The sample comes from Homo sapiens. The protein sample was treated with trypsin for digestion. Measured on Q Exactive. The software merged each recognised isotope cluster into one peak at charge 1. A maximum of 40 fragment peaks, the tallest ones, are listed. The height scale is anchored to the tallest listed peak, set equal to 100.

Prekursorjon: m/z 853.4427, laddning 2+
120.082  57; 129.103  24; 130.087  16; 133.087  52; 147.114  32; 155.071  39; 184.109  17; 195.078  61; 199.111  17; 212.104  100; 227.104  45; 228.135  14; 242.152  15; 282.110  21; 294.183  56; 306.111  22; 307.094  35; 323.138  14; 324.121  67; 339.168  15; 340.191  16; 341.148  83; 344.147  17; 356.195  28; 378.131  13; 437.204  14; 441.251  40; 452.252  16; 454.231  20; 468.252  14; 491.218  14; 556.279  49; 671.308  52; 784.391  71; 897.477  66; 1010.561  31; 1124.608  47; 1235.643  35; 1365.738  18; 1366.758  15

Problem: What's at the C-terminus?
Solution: Lysine [K].

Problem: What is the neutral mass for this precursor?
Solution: The expression (m/z − 1.00728) × 2 evaluates to 1704.871 Da.

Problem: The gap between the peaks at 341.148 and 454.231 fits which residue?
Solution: With a residue mass of 113.084, leucine or isoleucine (L/I) matches the gap of 113.083.

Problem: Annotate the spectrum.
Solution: imm. F 120.082; y1-H2O 129.103; y1-NH3 130.087; y1 147.114; a2 184.109; b2-NH3 195.078; internal PE-CO 199.111; b2 212.104; internal PE 227.104; internal NL 228.135; internal LQ 242.152; y2 294.183; b3-H2O 323.138; b3-NH3 324.121; internal PEL 340.191; b3 341.148; internal LDD 344.147; internal LQN 356.195; internal DDF 378.131; b4-NH3 437.204; y3 441.251; b4 454.231; internal LDDF 491.218; y4 556.279; y5 671.308; y6 784.391; y7 897.477; y8 1010.561; y9 1124.608; y10-NH3 1235.643; y11 1365.738

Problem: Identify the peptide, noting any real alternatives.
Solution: NPELQNLLLDDFFK
Confidence in the match: 99%

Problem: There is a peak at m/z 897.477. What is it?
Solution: m/z 897.477 = y7; the last 7 residues (LLDDFFK), charge 1+.

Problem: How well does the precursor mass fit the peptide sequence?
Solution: The mass error is -0.8 ppm, as the calculated m/z is 853.4434.

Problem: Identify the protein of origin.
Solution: 6-phosphogluconate dehydrogenase, decarboxylating (PGD, P52209), residues 383 to 396.

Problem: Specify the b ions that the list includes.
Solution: b2, b3 and b4.